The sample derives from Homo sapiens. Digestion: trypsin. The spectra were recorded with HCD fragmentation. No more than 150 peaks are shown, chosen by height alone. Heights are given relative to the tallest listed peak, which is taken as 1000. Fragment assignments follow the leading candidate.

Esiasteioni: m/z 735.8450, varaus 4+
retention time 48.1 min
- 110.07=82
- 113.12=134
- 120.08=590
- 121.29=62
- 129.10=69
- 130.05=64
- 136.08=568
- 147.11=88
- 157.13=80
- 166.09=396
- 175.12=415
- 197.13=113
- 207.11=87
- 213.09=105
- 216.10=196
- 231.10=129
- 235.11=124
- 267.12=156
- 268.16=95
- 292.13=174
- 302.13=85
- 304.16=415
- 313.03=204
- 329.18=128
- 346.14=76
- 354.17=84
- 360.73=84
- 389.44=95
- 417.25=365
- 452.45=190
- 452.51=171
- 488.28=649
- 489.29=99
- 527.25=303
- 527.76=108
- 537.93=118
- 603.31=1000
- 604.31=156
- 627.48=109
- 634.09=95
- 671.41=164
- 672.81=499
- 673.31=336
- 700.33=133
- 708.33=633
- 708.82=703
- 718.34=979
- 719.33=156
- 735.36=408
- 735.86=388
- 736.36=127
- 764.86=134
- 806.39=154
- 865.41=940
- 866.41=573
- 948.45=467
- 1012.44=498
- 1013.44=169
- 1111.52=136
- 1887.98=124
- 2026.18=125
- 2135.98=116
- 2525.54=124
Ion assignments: 175.12: y1, 304.16: y2, 417.25: y3, 488.28: y4, 603.31: y5, 718.34: y6, 865.41: y7, 1012.44: y8, 527.25: b10^2, 672.81: b12^2, 708.33: b13^2, 764.86: b14^2, 700.33: y6-H2O, 948.45: y8-CH4SO, 806.39: b15-H2O^2, 207.11: internal AY-CO, 213.09: internal TE-H2O, 231.10: internal TE, 235.11: internal AY, 292.13: internal YQ, 302.13: internal TEA, 110.07: immonium H, 120.08: immonium F, 136.08: immonium Y, 604.31: y5 iso1, 673.31: b12^2 iso1, 866.41: y7 iso1, 1013.44: y8 iso1
Rank 1: IDHGHHEGVAYQALTEAVM[+15.9949]FDDAIER (99%)
PTMs: oxidation on M19
Chemical formula: C127H190N36O43S
Calculated monoisotopic mass: 2939.3508 Da
Cleavages seen: 12 of 25
Precursor neutral mass: 2939.351 Da
Order not fixed by the main ion series: I1-A10, Y11-Q12, T15-V18